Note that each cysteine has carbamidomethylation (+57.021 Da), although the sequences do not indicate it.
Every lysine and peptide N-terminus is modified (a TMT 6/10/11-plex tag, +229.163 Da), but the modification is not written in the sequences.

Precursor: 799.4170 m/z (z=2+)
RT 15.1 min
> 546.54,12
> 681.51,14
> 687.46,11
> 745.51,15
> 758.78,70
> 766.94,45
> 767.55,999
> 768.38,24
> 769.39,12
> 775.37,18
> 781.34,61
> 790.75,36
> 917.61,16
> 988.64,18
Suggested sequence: ANNSATEAM[Oxidation]SK [high]
Chemical formula: C59[13C]8H114N16[15N]2O24S | Theoretical neutral mass: 1596.8183 Da | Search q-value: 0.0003 | Protein match: Desmoplakin (Dsp, E9Q557) | Location: 1529-1539 | Precursor neutral mass: 1596.819 Da | Order not shown by the fragments: A1-A5, T6-E7, M9-K11
Peak labels: y(4) (681.51); b(5) (687.46); b(7) +TE (917.61); b(8) +A (988.64); p-H2O^2 (790.75)

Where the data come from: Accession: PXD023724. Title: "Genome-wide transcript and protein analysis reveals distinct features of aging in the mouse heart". Sampled organism(s): Mus musculus. Digest: trypsin. Mass spectrometer Orbitrap Fusion, fragmentation CID. The fragment scans are low resolution (about ±0.5 m/z).